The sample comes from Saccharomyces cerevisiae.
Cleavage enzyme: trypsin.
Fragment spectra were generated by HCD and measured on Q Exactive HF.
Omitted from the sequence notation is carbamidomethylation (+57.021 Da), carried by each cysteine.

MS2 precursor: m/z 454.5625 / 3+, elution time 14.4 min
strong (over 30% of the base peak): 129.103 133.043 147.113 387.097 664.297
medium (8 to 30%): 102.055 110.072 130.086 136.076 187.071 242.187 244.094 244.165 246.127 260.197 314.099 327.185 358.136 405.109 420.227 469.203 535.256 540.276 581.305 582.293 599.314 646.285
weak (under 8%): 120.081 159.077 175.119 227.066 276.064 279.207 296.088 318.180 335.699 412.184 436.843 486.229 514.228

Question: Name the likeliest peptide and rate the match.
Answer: LKGENGVEDCLK [firm]

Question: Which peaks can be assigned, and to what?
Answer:
m/z 102.055: immonium E
m/z 129.103: y1-H2O
m/z 130.086: y1-NH3
m/z 133.043: immonium C(cam)
m/z 147.113: y1
m/z 242.187: b2
m/z 260.197: y2
m/z 358.136: internal GENG
m/z 387.097: internal EDC-H2O
m/z 405.109: internal EDC
m/z 420.227: y3
m/z 535.256: y4
m/z 581.305: b6-H2O
m/z 582.293: b6-NH3
m/z 599.314: b6
m/z 646.285: y5-H2O
m/z 664.297: y5

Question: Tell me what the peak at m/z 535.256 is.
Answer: You are looking at y4 at m/z 535.256, which corresponds to the last 4 residues (DCLK), charge 1+.

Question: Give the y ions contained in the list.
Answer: y1, y2, y3, y4 and y5.

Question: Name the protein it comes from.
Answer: Isoleucine--tRNA ligase, cytoplasmic (ILS1, P09436), residues 742 to 753.

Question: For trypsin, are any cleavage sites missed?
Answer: It contains 1, located after K2.